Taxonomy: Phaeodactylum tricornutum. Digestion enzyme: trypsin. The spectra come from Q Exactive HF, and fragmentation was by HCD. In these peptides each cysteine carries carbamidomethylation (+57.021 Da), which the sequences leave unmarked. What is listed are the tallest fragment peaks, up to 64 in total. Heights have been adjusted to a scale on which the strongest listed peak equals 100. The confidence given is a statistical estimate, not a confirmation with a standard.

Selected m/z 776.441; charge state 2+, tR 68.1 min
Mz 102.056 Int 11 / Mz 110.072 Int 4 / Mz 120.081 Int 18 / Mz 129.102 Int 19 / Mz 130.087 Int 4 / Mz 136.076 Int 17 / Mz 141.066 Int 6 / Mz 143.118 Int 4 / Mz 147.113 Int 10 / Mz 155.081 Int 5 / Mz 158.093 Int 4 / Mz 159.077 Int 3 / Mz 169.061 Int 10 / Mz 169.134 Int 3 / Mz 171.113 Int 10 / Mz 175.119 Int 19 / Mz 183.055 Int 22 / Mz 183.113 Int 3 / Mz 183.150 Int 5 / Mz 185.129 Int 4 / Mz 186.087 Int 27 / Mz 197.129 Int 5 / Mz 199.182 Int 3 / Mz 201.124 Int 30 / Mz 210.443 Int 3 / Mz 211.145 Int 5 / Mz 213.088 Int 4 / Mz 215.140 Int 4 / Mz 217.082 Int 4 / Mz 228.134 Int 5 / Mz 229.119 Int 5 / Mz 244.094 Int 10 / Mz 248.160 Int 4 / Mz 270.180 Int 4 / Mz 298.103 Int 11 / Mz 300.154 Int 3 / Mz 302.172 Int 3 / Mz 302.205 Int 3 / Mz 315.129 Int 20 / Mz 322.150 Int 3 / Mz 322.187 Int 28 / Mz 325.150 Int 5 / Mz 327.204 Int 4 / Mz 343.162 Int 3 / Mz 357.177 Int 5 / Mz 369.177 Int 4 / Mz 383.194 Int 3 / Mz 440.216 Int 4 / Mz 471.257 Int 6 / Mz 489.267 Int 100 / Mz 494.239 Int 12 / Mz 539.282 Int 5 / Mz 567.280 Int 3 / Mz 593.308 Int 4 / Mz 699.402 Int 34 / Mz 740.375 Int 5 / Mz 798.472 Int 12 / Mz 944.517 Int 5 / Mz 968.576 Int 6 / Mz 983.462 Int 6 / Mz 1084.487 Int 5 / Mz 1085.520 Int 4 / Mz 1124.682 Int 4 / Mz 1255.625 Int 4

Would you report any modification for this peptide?
Negative.

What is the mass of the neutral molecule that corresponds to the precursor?
The value is 1550.867 Da, the product of (m/z − 1.00728) and 2.

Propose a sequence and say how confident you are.
ANELGVAVVPIPGSTK, probability 99%

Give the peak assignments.
mz,ion
147.113,y1
248.160,y2
489.267,y5
699.402,y7
798.472,y8
968.576,y10
186.087,b2
315.129,b3
129.102,y1-H2O
130.087,y1-NH3
471.257,y5-H2O
169.061,b2-NH3
298.103,b3-NH3
567.280,b6-NH3
158.093,a2
143.118,int LG-CO
155.081,int PG
169.134,int VP-CO
171.113,int LG
183.150,int PI-CO
197.129,int VP
211.145,int PI
228.134,int GVA
244.094,int NE
270.180,int LGV
300.154,int ELG
327.204,int GVAV
343.162,int PGST
357.177,int NEL
102.056,immonium E